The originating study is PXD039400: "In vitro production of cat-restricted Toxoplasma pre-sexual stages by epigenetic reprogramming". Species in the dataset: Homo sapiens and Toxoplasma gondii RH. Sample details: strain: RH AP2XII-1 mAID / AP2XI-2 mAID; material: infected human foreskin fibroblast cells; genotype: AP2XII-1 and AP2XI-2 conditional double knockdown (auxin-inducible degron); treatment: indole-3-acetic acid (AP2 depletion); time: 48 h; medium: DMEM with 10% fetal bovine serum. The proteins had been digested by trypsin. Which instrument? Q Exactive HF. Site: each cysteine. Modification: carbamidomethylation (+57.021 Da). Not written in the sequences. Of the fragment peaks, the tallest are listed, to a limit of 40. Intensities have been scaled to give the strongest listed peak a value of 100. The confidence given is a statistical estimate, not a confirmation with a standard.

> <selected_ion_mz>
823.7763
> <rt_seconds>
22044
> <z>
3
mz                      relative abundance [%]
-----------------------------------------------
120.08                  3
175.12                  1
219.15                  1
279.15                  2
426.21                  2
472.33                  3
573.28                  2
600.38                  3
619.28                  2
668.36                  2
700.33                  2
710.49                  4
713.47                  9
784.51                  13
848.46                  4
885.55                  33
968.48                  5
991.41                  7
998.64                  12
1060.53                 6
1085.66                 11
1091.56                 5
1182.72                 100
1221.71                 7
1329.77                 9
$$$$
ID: FVQDESFSSIFPSITALQLLAR (prob. 99%)
Mass error: +4.8 ppm | Matched intensity: 76% | Bonds covered: 9 of 21 | Protein: Uncharacterized protein (BN1205_075480, V4ZEE5) | Taxon: Toxoplasma gondii
Fragment ions: 120.08 -> Imm-F, 175.12 -> y1, 219.15 -> a2, 472.33 -> y4, 600.38 -> y5, 713.47 -> y6, 784.51 -> y7, 885.55 -> y8, 998.64 -> y9, 1085.66 -> y10, 1182.72 -> y11